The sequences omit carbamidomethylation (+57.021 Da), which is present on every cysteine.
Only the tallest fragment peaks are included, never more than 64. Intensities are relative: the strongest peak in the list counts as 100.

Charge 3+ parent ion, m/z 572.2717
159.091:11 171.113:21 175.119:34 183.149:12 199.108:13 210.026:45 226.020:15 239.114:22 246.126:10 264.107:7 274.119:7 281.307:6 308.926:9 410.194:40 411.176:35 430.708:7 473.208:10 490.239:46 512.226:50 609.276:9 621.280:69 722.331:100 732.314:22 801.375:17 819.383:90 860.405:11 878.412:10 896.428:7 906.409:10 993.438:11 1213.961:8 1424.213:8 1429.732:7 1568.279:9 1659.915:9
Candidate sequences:
  SWHTPLSSPTMWER: 99%
Mass error: -0.0 ppm
Share of listed intensity explained: 78%
Cleavages seen: 11 of 13
Fragment matches:
159.091 11 W immonium
171.113 21 TP-CO internal
175.119 34 y1
183.149 12 ?
199.108 13 TP internal
210.026 45 ?
226.020 15 ?
239.114 22 HT internal
246.126 10 a2
264.107 7 ?
274.119 7 b2
281.307 6 ?
308.926 9 ?
410.194 40 y6²⁺
411.176 35 b3
430.708 7 ?
473.208 10 y3-NH3
490.239 46 y3
512.226 50 b4
609.276 9 b5
621.280 69 y4
722.331 100 y5
732.314 22 ?
801.375 17 y6-H2O
819.383 90 y6
860.405 11 ?
878.412 10 b8-H2O
896.428 7 b8
906.409 10 y7
993.438 11 y8
1213.961 8 ?
1424.213 8 ?
1429.732 7 ?
1568.279 9 ?
1659.915 9 ?

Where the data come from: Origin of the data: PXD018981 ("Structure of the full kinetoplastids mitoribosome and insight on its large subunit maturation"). Species in the dataset: Leishmania tarentolae and Trypanosoma cruzi cruzi. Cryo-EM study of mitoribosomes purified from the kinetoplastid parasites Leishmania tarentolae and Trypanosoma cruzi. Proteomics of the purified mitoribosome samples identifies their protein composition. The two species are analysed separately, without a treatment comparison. Proteins were subjected to digestion with trypsin. Instrument = Q Exactive.